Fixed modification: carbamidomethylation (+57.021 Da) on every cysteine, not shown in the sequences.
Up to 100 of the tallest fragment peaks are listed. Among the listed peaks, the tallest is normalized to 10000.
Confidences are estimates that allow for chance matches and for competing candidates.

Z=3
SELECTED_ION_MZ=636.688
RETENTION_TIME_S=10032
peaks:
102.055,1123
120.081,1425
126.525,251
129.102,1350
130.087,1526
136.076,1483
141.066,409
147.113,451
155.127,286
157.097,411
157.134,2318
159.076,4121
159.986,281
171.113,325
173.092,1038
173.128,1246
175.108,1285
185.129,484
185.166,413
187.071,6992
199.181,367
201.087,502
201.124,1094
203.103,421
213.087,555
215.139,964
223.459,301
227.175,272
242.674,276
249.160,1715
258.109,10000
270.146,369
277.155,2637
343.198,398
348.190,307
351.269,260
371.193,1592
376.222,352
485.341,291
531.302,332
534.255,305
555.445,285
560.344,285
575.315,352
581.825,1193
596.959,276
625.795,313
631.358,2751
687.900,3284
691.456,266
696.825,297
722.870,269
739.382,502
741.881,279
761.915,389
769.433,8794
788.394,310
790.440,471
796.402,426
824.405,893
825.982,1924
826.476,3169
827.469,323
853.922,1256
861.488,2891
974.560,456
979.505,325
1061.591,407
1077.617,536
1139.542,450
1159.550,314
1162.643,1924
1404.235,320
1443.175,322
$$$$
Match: DAAIYLVTSLASKAQTQK
Probability: 0.99
Modifications: none
Calculated monoisotopic mass: 1907.0364 Da
Backbone bonds with an ion: 13 of 17
Organism: Homo sapiens
Neutral mass: 1907.042 Da
Order not shown by the fragments: D1-A2, S12-K13, A14-Q15, T16-Q17
Explained peaks:
258.109 → b3
769.433 → y14^2
187.071 → b2
159.076 → a2
687.900 → y13^2
826.476 → y15^2 M+1
861.488 → y8
631.358 → y12^2
277.155 → IY internal
157.134 → AI-28 internal
825.982 → y15^2
1162.643 → y11
249.160 → IY-28 internal
371.193 → b4
130.087 → y1-17
136.076 → Imm-Y
129.102 → y1-18
173.128 → VT-28 internal
581.825 → y11^2
201.124 → VT internal
185.129 → AI internal
790.440 → y7
974.560 → y9
147.113 → y1
1061.591 → y10
343.198 → y6-18^2
575.315 → y5
376.222 → y3
531.302 → y10^2
348.190 → AIY internal
534.255 → b5

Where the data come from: Origin (species): Homo sapiens. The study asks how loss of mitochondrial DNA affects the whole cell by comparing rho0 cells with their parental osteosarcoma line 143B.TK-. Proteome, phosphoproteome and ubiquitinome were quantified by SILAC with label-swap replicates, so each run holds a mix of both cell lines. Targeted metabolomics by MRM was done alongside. Proteins were proteolysed with trypsin. Which fragmentation method? HCD.